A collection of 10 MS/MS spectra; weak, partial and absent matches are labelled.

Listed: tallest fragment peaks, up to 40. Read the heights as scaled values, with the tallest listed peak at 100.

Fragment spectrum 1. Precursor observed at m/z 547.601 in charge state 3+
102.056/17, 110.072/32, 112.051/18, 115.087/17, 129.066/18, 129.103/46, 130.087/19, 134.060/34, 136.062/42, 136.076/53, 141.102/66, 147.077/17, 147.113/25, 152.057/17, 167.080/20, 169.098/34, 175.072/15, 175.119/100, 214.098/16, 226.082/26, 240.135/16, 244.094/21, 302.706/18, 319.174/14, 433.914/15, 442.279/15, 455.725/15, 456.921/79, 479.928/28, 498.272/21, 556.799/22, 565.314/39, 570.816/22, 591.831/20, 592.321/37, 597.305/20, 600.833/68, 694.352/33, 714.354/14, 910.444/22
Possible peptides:
* SSS(+79.97)VAGSRPGLSGSRR (65%)
* S(+79.97)SSVAGSRPGLSGSRR (10%)
* SS(+79.97)SVAGSRPGLSGSRR (10%)
Too few site-determining ions to place the modification firmly.
Source protein: Glc8 protein (NCU08859, V5ILS5)
Species: Neurospora crassa
What each peak is, assuming the first: 147.077 a2, 175.072 b2, 175.119 y1, 244.094 b3-98, 433.914 y13(3+), 556.799 y11-17(2+), 565.314 y11(2+), 591.831 y12-18(2+), 592.321 y12-17(2+), 600.833 y12(2+), 714.354 b8-98

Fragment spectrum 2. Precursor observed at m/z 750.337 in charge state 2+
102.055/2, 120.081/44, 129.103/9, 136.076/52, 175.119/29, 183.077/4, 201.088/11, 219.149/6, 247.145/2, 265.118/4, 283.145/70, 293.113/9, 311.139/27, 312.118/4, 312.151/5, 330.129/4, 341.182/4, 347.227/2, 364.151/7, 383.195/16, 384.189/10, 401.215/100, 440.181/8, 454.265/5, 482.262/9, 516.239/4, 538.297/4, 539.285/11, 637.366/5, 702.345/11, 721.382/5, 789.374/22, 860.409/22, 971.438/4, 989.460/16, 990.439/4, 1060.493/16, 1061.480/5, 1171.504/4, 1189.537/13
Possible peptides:
* FYEAEASSVDPER (99%)
Source protein: NADH:ubiquinone reductase (non-electrogenic) (nde-2, Q7S2Y9)
Species: Neurospora crassa
Residues the ladder does not order: F1-Y2, S8-V9, P11-E12
What each peak is: 102.055 immonium E, 120.081 immonium F, 136.076 immonium Y, 175.119 y1, 183.077 internal-EA-18, 201.088 internal-EA, 265.118 internal-YE-28, 283.145 a2, 293.113 internal-YE, 311.139 b2, 312.118 internal-EAE-18, 330.129 internal-EAE, 364.151 internal-YEA, 384.189 y3-17, 401.215 y3, 440.181 b3, 516.239 y4, 702.345 y6, 789.374 y7, 860.409 y8, 971.438 y9-18, 989.460 y9, 1060.493 y10, 1189.537 y11

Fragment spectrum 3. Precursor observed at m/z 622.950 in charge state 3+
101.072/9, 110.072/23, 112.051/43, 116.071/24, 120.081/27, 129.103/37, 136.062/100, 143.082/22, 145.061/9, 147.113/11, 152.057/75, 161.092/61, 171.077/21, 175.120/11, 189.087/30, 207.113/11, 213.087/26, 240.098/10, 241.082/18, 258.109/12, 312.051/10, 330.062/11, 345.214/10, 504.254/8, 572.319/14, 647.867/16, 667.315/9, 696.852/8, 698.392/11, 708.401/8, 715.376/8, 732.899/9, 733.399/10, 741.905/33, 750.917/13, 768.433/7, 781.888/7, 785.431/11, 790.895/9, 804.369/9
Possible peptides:
* TSSTSITRS(+79.97)PTRS(+79.97)PTK (45%)
* TSSTS(+79.97)ITRSPTRS(+79.97)PTK (15%)
* TSSTSIT(+79.97)RSPTRS(+79.97)PTK (5%)
* TSSTSITRS(+79.97)PT(+79.97)RSPTK (5%)
Too few site-determining ions to place the modification firmly.
What each peak is, assuming the first: 116.071 y2-17(2+), 129.103 y1-18, 147.113 y1, 161.092 a2, 171.077 b2-18, 189.087 b2, 258.109 b3-18, 345.214 y3, 696.852 y12-98(2+), 768.433 y7-98, 790.895 y14-98(2+)

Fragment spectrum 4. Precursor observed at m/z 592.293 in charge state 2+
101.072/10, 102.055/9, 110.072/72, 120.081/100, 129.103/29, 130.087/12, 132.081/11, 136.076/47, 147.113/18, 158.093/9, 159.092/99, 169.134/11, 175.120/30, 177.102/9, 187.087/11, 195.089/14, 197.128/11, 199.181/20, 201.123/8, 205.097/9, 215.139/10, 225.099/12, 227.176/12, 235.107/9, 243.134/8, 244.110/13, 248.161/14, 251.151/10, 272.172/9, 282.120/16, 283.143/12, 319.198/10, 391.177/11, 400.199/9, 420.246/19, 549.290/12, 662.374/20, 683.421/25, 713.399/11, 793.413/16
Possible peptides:
* FGWMIETATK (99%)
Source protein: ABM domain-containing protein (NCU07808, Q7S1C0)
Species: Neurospora crassa
Residues the ladder does not order: F1-G2
What each peak is: 102.055 immonium E, 120.081 immonium F, 129.103 y1-18, 130.087 y1-17, 147.113 y1, 159.092 immonium W, 177.102 a2, 187.087 b2-18, 205.097 b2, 215.139 internal-IE-28, 243.134 internal-IE, 244.110 internal-GW, 248.161 y2, 319.198 y3, 391.177 b3, 420.246 y4, 549.290 y5, 662.374 y6, 793.413 y7

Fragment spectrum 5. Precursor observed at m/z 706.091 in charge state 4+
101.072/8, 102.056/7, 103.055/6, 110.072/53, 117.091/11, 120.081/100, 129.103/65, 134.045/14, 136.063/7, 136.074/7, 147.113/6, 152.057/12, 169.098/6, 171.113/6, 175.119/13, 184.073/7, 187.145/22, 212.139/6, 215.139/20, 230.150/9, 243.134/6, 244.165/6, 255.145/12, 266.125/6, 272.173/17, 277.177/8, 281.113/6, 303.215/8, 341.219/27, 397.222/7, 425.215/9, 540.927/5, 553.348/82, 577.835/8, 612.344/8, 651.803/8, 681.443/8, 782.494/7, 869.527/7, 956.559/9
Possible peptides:
* SSIHQQQQHNGGPTS(+79.97)PTSSTKPALPR (85%)
Source protein: CBM21 domain-containing protein (NCU08779, U9W3Q8)
Species: Neurospora crassa
Residues the ladder does not order: S1-H4, Q5-G12, P13-S15, P16-T17, P22-L24
What each peak is: 101.072 immonium Q, 110.072 immonium H, 169.098 internal-PA, 175.119 y1, 212.139 internal-TK-18, 230.150 internal-TK, 255.145 y2-17, 266.125 internal-HQ, 272.173 y2, 277.177 y5(2+), 341.219 y6(2+), 397.222 a4, 425.215 b4, 553.348 y5, 577.835 y11(2+), 612.344 y12-98(2+), 651.803 b12(2+), 681.443 y6, 782.494 y7, 869.527 y8, 956.559 y9

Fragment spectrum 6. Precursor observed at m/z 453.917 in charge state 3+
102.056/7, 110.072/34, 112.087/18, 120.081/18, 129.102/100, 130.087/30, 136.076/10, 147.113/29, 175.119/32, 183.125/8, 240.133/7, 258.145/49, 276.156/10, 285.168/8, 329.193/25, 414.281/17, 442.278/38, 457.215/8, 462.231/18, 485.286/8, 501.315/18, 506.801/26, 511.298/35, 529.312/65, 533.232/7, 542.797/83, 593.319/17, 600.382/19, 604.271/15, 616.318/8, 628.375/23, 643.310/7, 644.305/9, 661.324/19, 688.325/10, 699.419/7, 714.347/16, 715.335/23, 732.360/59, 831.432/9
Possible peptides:
* RATLSVANRDEK (99%)
Source protein: Large ribosomal subunit protein uL6m (mrpl6, Q7RZF0)
Species: Neurospora crassa
Residues the ladder does not order: R1-T3, N8-R9
What each peak is: 102.056 immonium E, 112.087 immonium R-17, 129.102 y1-18, 130.087 y1-17, 147.113 y1, 258.145 y2-18, 276.156 y2, 329.193 b3, 414.281 a4, 442.278 b4, 457.215 internal-ANRD, 485.286 b9(2+), 501.315 a5, 511.298 b5-18, 529.312 b5, 542.797 b10(2+), 593.319 y11-18(2+), 600.382 a6, 628.375 b6, 643.310 y5-18, 644.305 y5-17, 661.324 y5, 699.419 b7, 714.347 y6-18, 715.335 y6-17, 732.360 y6, 831.432 y7

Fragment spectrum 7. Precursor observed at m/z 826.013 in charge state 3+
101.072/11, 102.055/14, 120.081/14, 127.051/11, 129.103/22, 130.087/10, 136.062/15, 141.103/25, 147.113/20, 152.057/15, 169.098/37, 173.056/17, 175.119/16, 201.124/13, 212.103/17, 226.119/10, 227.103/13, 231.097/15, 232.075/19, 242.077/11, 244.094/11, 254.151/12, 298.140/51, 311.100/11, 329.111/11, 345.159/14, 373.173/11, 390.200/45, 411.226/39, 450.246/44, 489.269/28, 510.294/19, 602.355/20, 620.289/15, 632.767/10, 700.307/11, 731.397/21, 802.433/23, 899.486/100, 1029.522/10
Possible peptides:
* GDSSAGS(+79.97)RPDS(+79.97)ATEVPAELVNEK (15%)
* GDSSAGS(+79.97)RPDSAT(+79.97)EVPAELVNEK (15%)
* GDSS(+79.97)AGSRPDS(+79.97)ATEVPAELVNEK (15%)
* GDS(+79.97)SAGSRPDS(+79.97)ATEVPAELVNEK (10%)
Too few site-determining ions to place the modification firmly.
What each peak is, assuming the first: 102.055 immonium E, 129.103 y1-18, 130.087 y1-17, 141.103 internal-PA-28, 147.113 y1, 169.098 internal-PA, 173.056 b2, 231.097 internal-TE, 242.077 b3-18, 244.094 internal-NE, 298.140 internal-PAE, 329.111 b4-18, 373.173 y3-17, 390.200 y3, 411.226 internal-PAEL, 450.246 y8(2+), 489.269 y4, 510.294 internal-PAELV, 602.355 y5, 700.307 b8-98, 731.397 y6, 802.433 y7, 899.486 y8

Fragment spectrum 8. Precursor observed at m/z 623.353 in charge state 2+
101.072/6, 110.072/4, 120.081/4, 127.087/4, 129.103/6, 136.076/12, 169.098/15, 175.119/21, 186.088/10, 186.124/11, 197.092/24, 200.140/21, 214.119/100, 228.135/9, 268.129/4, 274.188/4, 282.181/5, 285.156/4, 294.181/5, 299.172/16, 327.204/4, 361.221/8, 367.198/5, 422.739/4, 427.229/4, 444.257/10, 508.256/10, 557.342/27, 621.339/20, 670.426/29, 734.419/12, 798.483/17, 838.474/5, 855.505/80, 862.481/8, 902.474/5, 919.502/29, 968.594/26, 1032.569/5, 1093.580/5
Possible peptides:
* VNIGQIIM(+15.99)SVR (99%)
Source protein: 60S ribosomal protein L10 (NCU08964, Q7S7F0)
Species: Neurospora crassa
Residues the ladder does not order: V1-N2
What each peak is: 101.072 immonium Q, 175.119 y1, 186.088 internal-GQ, 186.124 a2, 197.092 b2-17, 200.140 internal-NI-28, 214.119 b2, 228.135 internal-NI, 274.188 y2, 285.156 internal-NIG, 299.172 internal-IGQ, 327.204 b3, 361.221 y3, 367.198 b4-17, 422.739 y7-18(2+), 444.257 y4-64, 508.256 y4, 557.342 y5-64, 621.339 y5, 670.426 y6-64, 734.419 y6, 798.483 y7-64, 855.505 y8-64, 862.481 y7, 902.474 y8-17, 919.502 y8, 968.594 y9-64

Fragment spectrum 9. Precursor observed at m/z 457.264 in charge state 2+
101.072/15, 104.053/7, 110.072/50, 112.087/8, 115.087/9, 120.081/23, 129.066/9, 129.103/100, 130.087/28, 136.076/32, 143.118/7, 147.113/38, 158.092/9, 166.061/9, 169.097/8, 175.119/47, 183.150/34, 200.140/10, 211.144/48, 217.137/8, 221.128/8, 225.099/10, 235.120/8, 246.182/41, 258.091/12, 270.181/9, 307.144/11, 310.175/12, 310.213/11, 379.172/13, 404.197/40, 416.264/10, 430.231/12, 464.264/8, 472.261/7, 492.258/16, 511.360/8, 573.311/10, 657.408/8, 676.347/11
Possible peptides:
* QQQLLQR (50%)
What each peak is: 101.072 a1, 112.087 immonium R-17, 158.092 y1-17, 175.119 y1, 416.264 y3, 657.408 y5

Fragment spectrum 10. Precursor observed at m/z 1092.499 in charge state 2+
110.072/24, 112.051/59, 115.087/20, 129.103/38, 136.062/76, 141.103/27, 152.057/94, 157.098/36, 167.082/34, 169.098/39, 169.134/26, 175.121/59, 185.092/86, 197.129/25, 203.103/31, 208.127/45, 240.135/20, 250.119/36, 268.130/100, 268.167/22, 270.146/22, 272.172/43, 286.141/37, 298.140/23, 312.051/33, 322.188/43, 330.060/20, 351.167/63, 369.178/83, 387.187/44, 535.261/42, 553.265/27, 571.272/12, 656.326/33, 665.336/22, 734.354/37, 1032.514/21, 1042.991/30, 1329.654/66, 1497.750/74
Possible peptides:
* TTPSTTPAPAEGQIAQGSS(+79.97)FR (70%)
* TTPSTTPAPAEGQIAQGS(+79.97)SFR (20%)
Too few site-determining ions to place the modification firmly.
Source protein: Cell wall biogenesis protein phosphatase Ssd1 (gul-1, Q1K842)
Species: Neurospora crassa
What each peak is, assuming the first: 175.121 y1, 185.092 b2-18, 203.103 b2, 240.135 internal-APA, 268.130 internal-TPS-18, 270.146 internal-TPA, 286.141 internal-TPS, 298.140 internal-PAE, 322.188 y2, 369.178 b4-18, 387.187 b4, 535.261 y5-98, 571.272 b6-18, 665.336 y13-98(2+), 734.354 y7-98, 1032.514 y10-98, 1329.654 y13-98, 1497.750 y15-98

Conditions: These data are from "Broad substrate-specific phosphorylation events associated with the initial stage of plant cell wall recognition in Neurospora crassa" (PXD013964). Sample source (organism): Neurospora crassa. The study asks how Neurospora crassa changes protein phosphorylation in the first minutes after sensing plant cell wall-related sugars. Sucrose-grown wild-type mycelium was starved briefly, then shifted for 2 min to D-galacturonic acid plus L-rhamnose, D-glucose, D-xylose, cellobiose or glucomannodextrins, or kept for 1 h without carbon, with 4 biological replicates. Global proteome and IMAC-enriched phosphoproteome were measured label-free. Peptides were generated by digestion with trypsin. Data were collected on Q Exactive.